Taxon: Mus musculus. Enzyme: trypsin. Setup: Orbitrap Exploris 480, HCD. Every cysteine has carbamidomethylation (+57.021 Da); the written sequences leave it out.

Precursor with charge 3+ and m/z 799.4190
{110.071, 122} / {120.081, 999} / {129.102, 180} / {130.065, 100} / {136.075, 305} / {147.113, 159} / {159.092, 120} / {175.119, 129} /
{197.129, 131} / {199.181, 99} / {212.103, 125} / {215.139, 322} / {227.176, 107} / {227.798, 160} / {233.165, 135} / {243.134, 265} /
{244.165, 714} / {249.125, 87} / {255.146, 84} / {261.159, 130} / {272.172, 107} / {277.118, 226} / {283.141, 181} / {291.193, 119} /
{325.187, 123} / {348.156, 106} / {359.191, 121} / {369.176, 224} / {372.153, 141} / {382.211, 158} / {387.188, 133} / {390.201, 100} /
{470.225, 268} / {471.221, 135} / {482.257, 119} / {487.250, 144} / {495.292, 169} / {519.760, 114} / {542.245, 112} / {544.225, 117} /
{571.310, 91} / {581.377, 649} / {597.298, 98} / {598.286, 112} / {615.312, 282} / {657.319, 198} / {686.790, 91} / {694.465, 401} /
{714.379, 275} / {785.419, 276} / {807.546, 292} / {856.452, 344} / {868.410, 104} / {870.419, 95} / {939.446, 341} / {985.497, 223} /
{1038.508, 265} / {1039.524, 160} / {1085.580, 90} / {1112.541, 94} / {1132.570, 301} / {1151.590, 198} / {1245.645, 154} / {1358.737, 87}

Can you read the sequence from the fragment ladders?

Given a precursor m/z of 799.4190 and a charge of 3+, the neutral mass equals 2395.235 Da.

y series, C-terminal residue first, counted from water plus a proton (19.018):
y1 147.113: +128.095 = K
y2 244.165: +97.052 = P
y3 359.191: +115.026 = D
y4 487.250: +128.059 = Q
y5 615.312: +128.062 = Q
y6 714.379: +99.067 = V
y7 785.419: +71.040 = A
y8 856.452: +71.033 = A
y9 985.497: +129.045 = E
y10 1132.570: +147.073 = F
y11 1245.645: +113.075 = L/I
y12 1358.737: +113.092 = L/I
From: last y ion; to: whole peptide (MH+); difference: 1037.51 = residues not identified by this step

With a proton (1.007) as the starting point, the b ladder from the N-terminus reads:
b2 243.134: +242.127 = a mass that would fit E + L/I, or K + N
b(n) 544.225: +301.091 = a mass that would fit D + W
b(n) 657.319: +113.094 = L/I
b(n) 868.410: +211.091 = a mass that would fit N + P
b(n) 939.446: +71.036 = A
b(n) 1038.508: +99.062 = V
b(n) 1151.590: +113.082 = L/I

What the steps support is [242.127][301.091]L[211.091]AVLLFEAAVQQDPK; they leave the rest open. L stands for leucine or isoleucine, which have the same mass.

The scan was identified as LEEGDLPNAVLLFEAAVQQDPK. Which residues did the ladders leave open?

The gap of 242.127 is LE, calculated 242.127.
The gap of 301.091 is EGD, calculated 301.091.
The gap of 211.091 is PN, calculated 211.096.
Whole peptide: calculated 2395.227 Da, measured 2395.235.

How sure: almost certain, 99%
Identified fragments:
| m/z | ion |
|---|---|
| 147.11 | y1+ |
| 244.17 | y2+ |
| 359.19 | y3+ |
| 487.25 | y4+ |
| 615.31 | y5+ |
| 714.38 | y6+ |
| 785.42 | y7+ |
| 856.45 | y8+ |
| 985.50 | y9+ |
| 1132.57 | y10+ |
| 1245.65 | y11+ |
| 1358.74 | y12+ |
| 243.13 | b2+ |
| 544.23 | b5+ |
| 657.32 | b6+ |
| 868.41 | b8+ |
| 939.45 | b9+ |
| 1038.51 | b10+ |
| 1151.59 | b11+ |
| 129.10 | y1-H2O+ |
| 470.23 | y4-NH3+ |
| 597.30 | y5-H2O+ |
| 598.29 | y5-NH3+ |
| 215.14 | a2+ |
| 199.18 | internal LL-CO |
| 212.10 | internal PN |
| 227.18 | internal LL |
| 233.17 | internal LF-CO |
| 249.13 | internal FE-CO |
| 261.16 | internal LF |
| 277.12 | internal FE |
| 283.14 | internal PNA |
| 325.19 | internal LPN |
| 348.16 | internal FEA |
| 372.15 | internal QQD |
| 382.21 | internal PNAV |
| 390.20 | internal LFE |
| 471.22 | internal VQQD |
| 495.29 | internal PNAVL |
| 120.08 | imm F |